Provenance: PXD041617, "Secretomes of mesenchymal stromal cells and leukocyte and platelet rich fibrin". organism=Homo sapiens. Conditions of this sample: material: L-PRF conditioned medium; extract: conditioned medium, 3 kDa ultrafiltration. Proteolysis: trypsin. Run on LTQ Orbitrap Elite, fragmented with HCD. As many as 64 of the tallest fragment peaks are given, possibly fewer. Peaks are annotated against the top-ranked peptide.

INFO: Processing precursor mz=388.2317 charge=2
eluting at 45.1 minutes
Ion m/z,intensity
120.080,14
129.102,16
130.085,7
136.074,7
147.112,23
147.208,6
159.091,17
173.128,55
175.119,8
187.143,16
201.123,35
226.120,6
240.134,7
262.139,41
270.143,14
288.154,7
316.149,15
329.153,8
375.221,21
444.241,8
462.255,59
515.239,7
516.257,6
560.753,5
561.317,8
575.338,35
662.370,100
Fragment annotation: 147.112 -> y1 +K, 262.139 -> y2 +D, 375.221 -> y3 +L, 575.338 -> y5 +SI, 662.370 -> y6 +S, 201.123 -> b2 +LS, 288.154 -> b3 +S, 129.102 -> y1-H2O, 130.085 -> y1-NH3, 270.143 -> b3-H2O, 173.128 -> a2
Possible sequences:
  LSSILDK (likely, 75%)
  LSISIDK (unlikely, 10%)
  other (unlikely, 15%)